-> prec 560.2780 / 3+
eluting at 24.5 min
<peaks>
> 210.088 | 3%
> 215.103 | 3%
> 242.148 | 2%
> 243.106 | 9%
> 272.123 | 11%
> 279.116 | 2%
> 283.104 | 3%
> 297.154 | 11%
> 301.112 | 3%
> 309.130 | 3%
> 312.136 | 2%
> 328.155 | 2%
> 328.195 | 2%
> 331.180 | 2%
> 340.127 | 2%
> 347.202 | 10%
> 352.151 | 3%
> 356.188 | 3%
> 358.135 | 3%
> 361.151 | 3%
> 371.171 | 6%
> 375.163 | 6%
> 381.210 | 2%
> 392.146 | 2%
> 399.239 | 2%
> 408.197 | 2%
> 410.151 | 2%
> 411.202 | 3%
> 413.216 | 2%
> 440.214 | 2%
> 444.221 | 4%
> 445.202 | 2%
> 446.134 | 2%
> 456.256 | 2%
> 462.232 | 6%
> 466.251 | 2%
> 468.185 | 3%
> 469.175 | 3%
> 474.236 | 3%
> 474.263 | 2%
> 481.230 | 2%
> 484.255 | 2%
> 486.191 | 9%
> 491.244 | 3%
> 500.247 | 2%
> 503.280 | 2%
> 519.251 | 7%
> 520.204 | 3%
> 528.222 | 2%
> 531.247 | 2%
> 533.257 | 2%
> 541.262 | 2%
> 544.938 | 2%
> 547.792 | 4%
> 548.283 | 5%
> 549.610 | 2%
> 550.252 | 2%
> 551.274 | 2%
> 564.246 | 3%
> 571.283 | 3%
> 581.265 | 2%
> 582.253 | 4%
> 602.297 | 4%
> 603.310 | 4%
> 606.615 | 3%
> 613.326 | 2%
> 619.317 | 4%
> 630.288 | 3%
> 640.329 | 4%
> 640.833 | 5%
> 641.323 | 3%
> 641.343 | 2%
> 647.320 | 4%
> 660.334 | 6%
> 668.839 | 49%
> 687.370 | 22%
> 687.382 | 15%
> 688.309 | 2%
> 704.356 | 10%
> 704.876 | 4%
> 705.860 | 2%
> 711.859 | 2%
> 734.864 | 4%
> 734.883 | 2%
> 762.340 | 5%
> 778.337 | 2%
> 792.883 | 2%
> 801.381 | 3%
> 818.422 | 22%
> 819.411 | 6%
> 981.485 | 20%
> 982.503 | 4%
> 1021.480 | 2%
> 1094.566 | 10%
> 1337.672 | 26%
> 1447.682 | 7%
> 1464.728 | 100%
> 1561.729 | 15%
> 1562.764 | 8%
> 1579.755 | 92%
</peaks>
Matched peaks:
347.202 → y3 +TAR
462.232 → y4 +D
687.382 → y6 +KP
818.422 → y7 +M
981.485 → y8 +Y
491.244 → y8^2
1094.566 → y9 +L
547.792 → y9^2
640.329 → y11^2 +GQ
668.839 → y12^2 +G
704.356 → y13^2 +A
1464.728 → y14 +G
1579.755 → y15 +D
215.103 → b2 +VD
272.123 → b3 +G
444.221 → y4-H2O
445.202 → y4-NH3
801.381 → y7-NH3
603.310 → y10-NH3^2
660.334 → y12-NH3^2
1447.682 → y14-NH3
1561.729 → y15-H2O
242.148 → int(QL)
301.112 → int(DGAG)
408.197 → int(LYM)
640.833 → y11^2 M+1
Peptide candidates:
  VDGAGGQLYMKPDTAR	near certain, 99%
Mods: none | Matched intensity: 61% | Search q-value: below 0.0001 | Protein: Chaperone protein ClpB (clpB, Q9A9T4) | Location: 74-89 | Taxon: Caulobacter vibrioides | Measured neutral mass: 1677.812 Da | Order not fixed by the main ion series: G6-Q7, K11-P12, T14-R16

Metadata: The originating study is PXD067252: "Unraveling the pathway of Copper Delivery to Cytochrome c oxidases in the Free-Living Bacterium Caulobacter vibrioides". Sampled organism(s): Caulobacter vibrioides NA1000. Sample conditions: strain: NA1000; material: whole cells. Protease: trypsin. Acquisition was done on timsTOF Pro.